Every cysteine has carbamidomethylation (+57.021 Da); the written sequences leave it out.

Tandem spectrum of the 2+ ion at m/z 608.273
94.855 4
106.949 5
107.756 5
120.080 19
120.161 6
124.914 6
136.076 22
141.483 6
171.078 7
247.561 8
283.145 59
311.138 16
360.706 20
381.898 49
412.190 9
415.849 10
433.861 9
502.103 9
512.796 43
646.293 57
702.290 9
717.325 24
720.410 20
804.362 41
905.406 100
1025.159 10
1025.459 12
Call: FYTSAGGDNQR
Conf.: 90%
PTMs: none
Chemical formula: C51H74N16O19
Monoisotopic mass: 1214.5316 Da
Matched intensity: 59%
Cleavages seen: 4 of 10
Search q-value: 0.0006
From protein: Oligopeptide/dipeptide ABC transporter, peptide-binding protein (TDE_1273, Q73N82)
Taxon: Treponema denticola
Order taken from the database: F1-Y2, G6-R11
Peaks accounted for: 120.080 -> Imm-F, 136.076 -> Imm-Y, 283.145 -> a2, 311.138 -> b2, 412.190 -> b3, 646.293 -> y6, 717.325 -> y7, 804.362 -> y8, 905.406 -> y9

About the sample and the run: Proteolysis: trypsin. Instrument: LTQ Orbitrap. Charge deconvolution was applied to those fragments whose charge was readable.